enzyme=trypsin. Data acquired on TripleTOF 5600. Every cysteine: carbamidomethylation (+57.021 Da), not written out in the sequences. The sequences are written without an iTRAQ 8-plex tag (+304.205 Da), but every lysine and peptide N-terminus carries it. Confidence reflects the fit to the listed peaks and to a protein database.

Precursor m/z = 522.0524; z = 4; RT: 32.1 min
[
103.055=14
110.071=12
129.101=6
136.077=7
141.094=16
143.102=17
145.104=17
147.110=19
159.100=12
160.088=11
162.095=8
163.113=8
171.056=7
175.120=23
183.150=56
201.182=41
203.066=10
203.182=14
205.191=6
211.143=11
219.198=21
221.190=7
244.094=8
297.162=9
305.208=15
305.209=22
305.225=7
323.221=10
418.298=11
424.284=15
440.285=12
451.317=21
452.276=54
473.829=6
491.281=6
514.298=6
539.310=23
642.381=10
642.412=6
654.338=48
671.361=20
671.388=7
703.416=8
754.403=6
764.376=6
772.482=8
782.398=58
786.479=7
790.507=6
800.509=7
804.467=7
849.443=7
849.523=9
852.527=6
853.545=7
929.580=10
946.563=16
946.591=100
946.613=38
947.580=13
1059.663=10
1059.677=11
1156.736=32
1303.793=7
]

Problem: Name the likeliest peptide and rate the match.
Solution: FSDQFPLPLKER 99%

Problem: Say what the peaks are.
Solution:
946.59,y5
782.40,b4
452.28,b1
654.34,b3
1156.74,y7
175.12,y1
539.31,b2
305.21,tag ion
424.28,a1
1059.68,y6
929.58,y5-NH3
772.48,internal-PLKE
1303.79,y8
754.40,a4
764.38,b4-H2O

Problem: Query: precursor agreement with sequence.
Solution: Since the calculated m/z is 522.0543, the error works out to -3.6 ppm.

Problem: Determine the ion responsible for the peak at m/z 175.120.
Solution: m/z 175.120 is y1: the last residue (R), charge 1+.